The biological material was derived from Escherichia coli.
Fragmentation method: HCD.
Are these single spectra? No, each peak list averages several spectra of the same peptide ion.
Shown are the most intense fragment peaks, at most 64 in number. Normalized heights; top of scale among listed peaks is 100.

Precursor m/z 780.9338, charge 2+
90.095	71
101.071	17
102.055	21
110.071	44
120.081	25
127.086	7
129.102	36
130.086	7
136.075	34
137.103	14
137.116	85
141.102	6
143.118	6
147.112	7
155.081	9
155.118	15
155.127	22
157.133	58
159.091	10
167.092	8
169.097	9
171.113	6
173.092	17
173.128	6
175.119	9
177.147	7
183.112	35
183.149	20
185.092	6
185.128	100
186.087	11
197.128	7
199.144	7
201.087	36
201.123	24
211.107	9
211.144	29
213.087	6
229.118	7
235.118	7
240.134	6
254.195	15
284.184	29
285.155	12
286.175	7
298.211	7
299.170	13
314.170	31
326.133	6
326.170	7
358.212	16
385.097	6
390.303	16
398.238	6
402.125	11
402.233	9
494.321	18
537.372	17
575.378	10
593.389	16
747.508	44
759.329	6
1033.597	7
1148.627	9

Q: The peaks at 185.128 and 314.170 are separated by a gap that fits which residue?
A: The gap comes to 129.042. The residue that fits is glutamate (E), residue mass 129.043.

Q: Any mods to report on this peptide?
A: Yes, the peptide carries a heavy SILAC label on K12 and a heavy SILAC label on K14.

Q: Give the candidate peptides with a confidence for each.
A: IAEVDGNDPLFK[Label:13C(6)15N(2)]VK[Label:13C(6)15N(2)] 99%

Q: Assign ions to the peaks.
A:
imm E: 102.055
imm F: 120.081
y1-H2O: 137.116
y1: 155.127
a2: 157.133
b2: 185.128
y2: 254.195
a3: 286.175
b3: 314.170
internal DPL: 326.170
internal PLF: 358.212
y3: 390.303
internal DGND: 402.125
internal PLFK[Label:13C(6)15N(2)]: 494.321
y4: 537.372
internal PLFK[Label:13C(6)15N(2)]V: 593.389
y6: 747.508
y9: 1033.597
y10: 1148.627